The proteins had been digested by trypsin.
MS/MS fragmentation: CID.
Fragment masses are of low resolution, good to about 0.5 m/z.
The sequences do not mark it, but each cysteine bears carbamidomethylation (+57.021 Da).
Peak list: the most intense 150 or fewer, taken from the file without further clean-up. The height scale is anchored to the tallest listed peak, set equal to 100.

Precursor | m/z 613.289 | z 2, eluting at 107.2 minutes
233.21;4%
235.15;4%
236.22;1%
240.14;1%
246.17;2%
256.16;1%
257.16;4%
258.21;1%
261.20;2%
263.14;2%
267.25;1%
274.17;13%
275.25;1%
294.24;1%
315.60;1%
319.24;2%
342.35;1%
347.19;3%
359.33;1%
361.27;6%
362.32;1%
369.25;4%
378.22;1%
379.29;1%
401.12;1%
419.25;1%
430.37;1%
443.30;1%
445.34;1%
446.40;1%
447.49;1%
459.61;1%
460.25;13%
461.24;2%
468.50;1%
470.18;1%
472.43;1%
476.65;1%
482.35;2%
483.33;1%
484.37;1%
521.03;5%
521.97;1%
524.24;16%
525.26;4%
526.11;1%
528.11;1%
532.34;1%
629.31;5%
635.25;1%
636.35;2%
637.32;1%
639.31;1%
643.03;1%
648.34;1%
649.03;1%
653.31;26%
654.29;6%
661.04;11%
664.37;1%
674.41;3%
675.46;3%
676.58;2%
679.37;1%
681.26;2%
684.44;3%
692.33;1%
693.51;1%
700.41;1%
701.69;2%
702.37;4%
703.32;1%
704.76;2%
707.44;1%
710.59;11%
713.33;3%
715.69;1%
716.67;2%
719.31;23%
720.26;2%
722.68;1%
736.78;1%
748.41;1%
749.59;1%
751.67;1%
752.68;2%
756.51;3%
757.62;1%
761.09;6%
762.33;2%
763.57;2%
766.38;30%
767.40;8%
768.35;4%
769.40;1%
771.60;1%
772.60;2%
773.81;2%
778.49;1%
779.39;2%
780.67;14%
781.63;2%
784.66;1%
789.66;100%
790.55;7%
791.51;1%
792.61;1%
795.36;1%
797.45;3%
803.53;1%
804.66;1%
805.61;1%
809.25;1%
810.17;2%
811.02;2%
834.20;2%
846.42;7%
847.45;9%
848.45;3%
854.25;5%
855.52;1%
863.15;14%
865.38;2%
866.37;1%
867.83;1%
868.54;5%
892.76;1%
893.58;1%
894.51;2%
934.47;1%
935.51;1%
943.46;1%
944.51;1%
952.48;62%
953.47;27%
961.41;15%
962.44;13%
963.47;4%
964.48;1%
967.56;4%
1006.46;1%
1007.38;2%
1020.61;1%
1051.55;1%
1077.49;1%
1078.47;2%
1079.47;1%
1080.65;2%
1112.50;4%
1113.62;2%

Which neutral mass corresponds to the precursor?
1224.563 Da. Working: subtract the proton mass 1.00728 from the m/z, then multiply by 2.

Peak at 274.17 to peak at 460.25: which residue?
The spacing of 186.08 matches tryptophan (W), whose residue mass is 186.08.

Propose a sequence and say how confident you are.
1. ICWLEYGER: secure, 99%

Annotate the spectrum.
361.27	y3
524.24	y4
653.31	y5
766.38	y6
952.48	y7
1112.50	y8
274.17	b2
460.25	b3
702.37	b5
865.38	b6
847.45	b6-H2O
362.32	y3 M+1
461.24	b3 M+1
525.26	y4 M+1
654.29	y5 M+1
703.32	b5 M+1
767.40	y6 M+1
848.45	b6-H2O M+1
866.37	b6 M+1
953.47	y7 M+1
1113.62	y8 M+1